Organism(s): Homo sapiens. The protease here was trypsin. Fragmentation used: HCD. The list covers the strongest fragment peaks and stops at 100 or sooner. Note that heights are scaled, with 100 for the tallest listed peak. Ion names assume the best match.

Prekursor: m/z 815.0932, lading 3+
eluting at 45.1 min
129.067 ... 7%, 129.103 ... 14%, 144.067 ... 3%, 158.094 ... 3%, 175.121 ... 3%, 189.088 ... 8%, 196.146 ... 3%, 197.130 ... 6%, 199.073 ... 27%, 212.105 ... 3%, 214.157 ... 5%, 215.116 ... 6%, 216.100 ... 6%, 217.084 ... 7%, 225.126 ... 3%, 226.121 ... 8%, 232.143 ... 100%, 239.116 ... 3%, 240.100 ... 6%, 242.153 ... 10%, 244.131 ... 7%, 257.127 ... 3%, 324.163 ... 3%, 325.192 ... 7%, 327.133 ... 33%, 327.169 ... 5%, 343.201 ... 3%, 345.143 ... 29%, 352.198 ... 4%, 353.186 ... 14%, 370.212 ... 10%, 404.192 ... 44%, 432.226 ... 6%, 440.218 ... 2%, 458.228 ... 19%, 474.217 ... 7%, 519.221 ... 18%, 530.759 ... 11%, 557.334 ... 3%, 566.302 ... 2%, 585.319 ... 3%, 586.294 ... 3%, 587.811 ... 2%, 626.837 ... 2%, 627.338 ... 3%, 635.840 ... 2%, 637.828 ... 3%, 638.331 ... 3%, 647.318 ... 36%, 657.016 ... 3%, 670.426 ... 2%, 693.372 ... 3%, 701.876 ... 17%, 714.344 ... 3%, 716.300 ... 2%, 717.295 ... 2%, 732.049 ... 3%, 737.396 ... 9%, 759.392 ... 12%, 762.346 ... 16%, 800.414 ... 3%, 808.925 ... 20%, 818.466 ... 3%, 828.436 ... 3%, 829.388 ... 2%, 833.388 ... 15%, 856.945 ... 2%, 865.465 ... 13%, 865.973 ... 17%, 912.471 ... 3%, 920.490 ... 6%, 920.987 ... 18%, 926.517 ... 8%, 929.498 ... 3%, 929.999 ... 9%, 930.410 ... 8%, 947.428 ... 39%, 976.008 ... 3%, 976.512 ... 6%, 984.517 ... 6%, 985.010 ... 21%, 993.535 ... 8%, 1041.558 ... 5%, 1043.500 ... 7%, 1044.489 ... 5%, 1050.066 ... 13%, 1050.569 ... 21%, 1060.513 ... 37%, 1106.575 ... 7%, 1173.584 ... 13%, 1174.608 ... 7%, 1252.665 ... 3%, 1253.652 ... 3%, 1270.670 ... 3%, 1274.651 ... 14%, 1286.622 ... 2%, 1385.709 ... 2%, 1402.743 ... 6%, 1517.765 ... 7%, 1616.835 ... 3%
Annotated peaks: 158.094 = y1-NH3, 175.121 = y1, 189.088 = a2, 199.073 = b2-H2O, 214.157 = int(QL-CO), 215.116 = y2-NH3, 217.084 = b2, 232.143 = y2, 242.153 = int(QL), 244.131 = int(DK), 257.127 = int(QQ), 324.163 = y6^2, 325.192 = int(TQL-H2O), 327.133 = b3-H2O, 343.201 = int(TQL), 345.143 = b3, 370.212 = int(QLQ), 404.192 = y4, 440.218 = b4-H2O, 458.228 = b4, 474.217 = y9^2, 519.221 = y5, 530.759 = y10^2, 585.319 = b10^2, 586.294 = b5, 626.837 = b11-H2O^2, 627.338 = b11-H2O^2 isotope, 635.840 = b11^2, 637.828 = y12^2, 638.331 = y12^2 isotope, 647.318 = y6, 701.876 = y13^2, 714.344 = b6, 759.392 = y14^2, 762.346 = y7, 800.414 = y15-NH3^2, 808.925 = y15^2, 833.388 = y8, 856.945 = y16-NH3^2, 865.465 = y16^2, 865.973 = y16^2 isotope, 920.490 = y17-H2O^2, 920.987 = y17-NH3^2, 929.498 = y17^2, 930.410 = y9-NH3, 947.428 = y9, 984.517 = y18-H2O^2, 985.010 = y18-NH3^2, 993.535 = y18^2, 1041.558 = y19-NH3^2, 1050.066 = y19^2, 1050.569 = y19^2 isotope, 1060.513 = y10, 1106.575 = b20^2, 1173.584 = y11, 1252.665 = b11-H2O, 1253.652 = b11-NH3, 1270.670 = b11, 1274.651 = y12, 1385.709 = y13-NH3, 1402.743 = y13, 1517.765 = y14, 1616.835 = y15
Peptide matches:
  DTQLQQIVDKTIINADKDGDGR: near certain
Elemental formula: C101H171N31O39; Precursor mass error: +9.3 ppm; Intensity explained: 81%; Backbone bonds with an ion: 19 of 21; From protein: Calcineurin subunit B type 1 (PPP3R1, P63098); Order not fixed by the main ion series: D1-T2, G19-D20